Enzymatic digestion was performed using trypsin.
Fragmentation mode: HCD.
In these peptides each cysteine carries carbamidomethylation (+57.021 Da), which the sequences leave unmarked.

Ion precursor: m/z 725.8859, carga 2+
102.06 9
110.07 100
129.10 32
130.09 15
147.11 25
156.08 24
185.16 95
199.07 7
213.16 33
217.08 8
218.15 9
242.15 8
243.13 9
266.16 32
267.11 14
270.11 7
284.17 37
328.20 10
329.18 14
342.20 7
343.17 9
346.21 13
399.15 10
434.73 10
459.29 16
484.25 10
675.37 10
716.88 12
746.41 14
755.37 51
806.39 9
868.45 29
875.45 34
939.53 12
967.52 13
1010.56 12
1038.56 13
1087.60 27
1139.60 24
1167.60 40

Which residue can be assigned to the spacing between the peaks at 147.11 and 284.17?
Here the gap is 137.06, a match for histidine (H) with its residue mass of 137.06.

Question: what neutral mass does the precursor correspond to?
Neutral mass: 1449.757 Da; formula: (m/z − 1.00728) × 2.

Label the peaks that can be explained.
147.11 → y1
284.17 → y2
484.25 → y4
343.17 → b3
755.37 → b7
868.45 → b8
434.73 → b8 2+
967.52 → b9
1038.56 → b10
1167.60 → b11
129.10 → y1-H2O
130.09 → y1-NH3
266.16 → y2-H2O
102.06 → a1
939.53 → a9
1010.56 → a10
1139.60 → a11
716.88 → precursor-H2O 2+
185.16 → int(IV-CO)
213.16 → int(IV)
267.11 → int(EH)
110.07 → Imm-H

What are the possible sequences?
1. EGRLSPDIVAEHK 0.99